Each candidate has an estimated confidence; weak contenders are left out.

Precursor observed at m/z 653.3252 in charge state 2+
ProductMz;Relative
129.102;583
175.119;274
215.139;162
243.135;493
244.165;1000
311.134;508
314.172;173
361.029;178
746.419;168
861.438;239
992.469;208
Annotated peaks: 243.135 b2, 175.119 y1, 861.438 y8, 314.172 b3, 746.419 y7, 215.139 a2
Putative IDs: {"LEAMDAATAEKR": "90%"}
Elemental formula: C53H92N16O20S | Precursor mass error: -2.8 ppm | Share of listed intensity explained: 38% | Backbone bonds with an ion: 5 of 11 | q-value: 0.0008 | Neutral mass: 1304.636 Da

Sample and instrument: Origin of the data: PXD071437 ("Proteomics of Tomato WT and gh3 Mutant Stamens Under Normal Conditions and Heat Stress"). Species: Solanum lycopersicum. Digestion: trypsin. These spectra were measured on Q Exactive.